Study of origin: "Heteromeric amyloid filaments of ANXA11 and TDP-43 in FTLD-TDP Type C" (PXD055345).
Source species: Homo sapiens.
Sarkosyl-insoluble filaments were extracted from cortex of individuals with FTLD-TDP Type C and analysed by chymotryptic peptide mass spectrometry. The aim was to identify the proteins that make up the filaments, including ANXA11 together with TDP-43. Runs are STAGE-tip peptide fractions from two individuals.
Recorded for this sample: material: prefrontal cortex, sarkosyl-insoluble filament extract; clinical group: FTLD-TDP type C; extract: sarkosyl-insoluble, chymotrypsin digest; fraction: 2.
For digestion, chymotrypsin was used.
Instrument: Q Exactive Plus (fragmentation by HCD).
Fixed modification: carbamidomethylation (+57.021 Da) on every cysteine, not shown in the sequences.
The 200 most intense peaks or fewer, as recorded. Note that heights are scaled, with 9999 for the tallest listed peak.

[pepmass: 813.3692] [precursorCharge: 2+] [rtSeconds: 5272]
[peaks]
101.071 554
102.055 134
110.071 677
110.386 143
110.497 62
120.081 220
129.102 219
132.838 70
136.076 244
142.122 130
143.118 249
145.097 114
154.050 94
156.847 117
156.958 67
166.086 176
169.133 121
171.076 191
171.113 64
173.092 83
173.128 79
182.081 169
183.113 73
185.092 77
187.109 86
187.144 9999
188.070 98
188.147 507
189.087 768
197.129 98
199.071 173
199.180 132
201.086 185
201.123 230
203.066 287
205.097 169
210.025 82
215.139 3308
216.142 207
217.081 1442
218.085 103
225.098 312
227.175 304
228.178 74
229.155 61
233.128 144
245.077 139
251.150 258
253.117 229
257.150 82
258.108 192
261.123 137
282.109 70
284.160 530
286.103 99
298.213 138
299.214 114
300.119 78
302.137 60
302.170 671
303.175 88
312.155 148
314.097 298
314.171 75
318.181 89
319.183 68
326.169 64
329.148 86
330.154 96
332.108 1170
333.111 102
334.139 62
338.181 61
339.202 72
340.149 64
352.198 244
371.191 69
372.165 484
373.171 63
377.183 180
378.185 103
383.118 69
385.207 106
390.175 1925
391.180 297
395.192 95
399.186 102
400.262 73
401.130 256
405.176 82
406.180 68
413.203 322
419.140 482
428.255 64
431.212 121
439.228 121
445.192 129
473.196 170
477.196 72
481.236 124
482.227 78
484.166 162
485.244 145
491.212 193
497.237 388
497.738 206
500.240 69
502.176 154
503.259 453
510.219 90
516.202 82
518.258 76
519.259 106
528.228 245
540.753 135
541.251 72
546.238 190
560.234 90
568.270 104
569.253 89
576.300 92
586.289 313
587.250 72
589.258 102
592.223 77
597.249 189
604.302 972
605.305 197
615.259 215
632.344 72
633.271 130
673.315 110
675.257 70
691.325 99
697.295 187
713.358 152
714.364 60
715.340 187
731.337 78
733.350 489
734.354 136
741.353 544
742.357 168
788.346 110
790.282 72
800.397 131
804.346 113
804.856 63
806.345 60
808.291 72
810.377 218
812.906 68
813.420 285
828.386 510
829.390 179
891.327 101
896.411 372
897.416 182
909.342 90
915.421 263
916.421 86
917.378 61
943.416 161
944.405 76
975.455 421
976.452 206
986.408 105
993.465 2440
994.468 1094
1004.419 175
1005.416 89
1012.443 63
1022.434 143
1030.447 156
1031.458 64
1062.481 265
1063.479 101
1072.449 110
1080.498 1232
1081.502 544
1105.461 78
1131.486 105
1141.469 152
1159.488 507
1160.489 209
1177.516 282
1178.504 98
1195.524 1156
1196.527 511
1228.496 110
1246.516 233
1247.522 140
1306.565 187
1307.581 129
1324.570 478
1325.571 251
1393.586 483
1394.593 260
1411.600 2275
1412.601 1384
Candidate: TLSEDSPYETLHSF, confident
PTMs: none
Formula: C72H104N16O27
Error: -1.1 ppm
Intensity explained: 77%
Bonds covered: 12 of 13
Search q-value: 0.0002
From protein: Cytoplasmic dynein 1 heavy chain 1 (DYNC1H1, Q14204)
Protein positions: 139-152
Taxon: Homo sapiens
Neutral mass: 1624.724 Da
Stretches of unproven order: T1-L2
Assigned peaks: 102.055: imm. E; 110.071: imm. H; 120.081: imm. F; 136.076: imm. Y; 166.086: y1; 173.128: internal LS-28; 183.113: internal LS-18; 185.092: internal SP; 187.144: a2; 188.147: a2 M+1; 189.087: internal SE-28; 197.129: b2-18; 199.071: internal SE-18; 201.123: internal LS; 203.066: internal DS; 215.139: b2; 216.142: b2 M+1; 217.081: internal SE; 218.085: internal SE M+1; 225.098: internal HS; 233.128: internal PY-28; 245.077: internal ED; 251.150: internal LH; 253.117: y2; 261.123: internal PY; 282.109: internal DSP-18; 284.160: b3-18; 300.119: internal DSP; 302.170: b3; 303.175: b3 M+1; 314.097: internal SED-18; 332.108: internal SED; 333.111: internal SED M+1; 338.181: internal LHS; 352.198: internal TLH; 372.165: y3-18; 373.171: y3-18 M+1; 390.175: y3; 391.180: y3 M+1; 413.203: b4-18; 419.140: internal SEDS; 431.212: b4; 439.228: internal TLHS; 445.192: internal LSED; 477.196: internal SPYE; 481.236: internal ETLH; 485.244: y4-18; 491.212: internal PYET; 497.237: y8^2; 497.738: y8^2 M+1; 503.259: y4; 528.228: b5-18; 540.753: y9^2; 541.251: y9^2 M+1; 546.238: b5; 589.258: y10-18^2; 604.302: y5; 605.305: y5 M+1; 615.259: b6-18; 633.271: b6; 697.295: y12-18^2; 715.340: y6-18; 733.350: y6; 734.354: y6 M+1; 741.353: internal PYETLH; 742.357: internal PYETLH M+1; 896.411: y7; 897.416: y7 M+1; 975.455: y8-18; 976.452: y8-18 M+1; 993.465: y8; 994.468: y8 M+1; 1004.419: b9-18; 1005.416: b9-18 M+1; 1022.434: b9; 1062.481: y9-18; 1063.479: y9-18 M+1; 1080.498: y9; 1081.502: y9 M+1; 1105.461: b10-18; 1177.516: y10-18; 1195.524: y10; 1196.527: y10 M+1; 1306.565: y11-18; 1324.570: y11; 1325.571: y11 M+1; 1393.586: y12-18; 1394.593: y12-18 M+1; 1411.600: y12; 1412.601: y12 M+1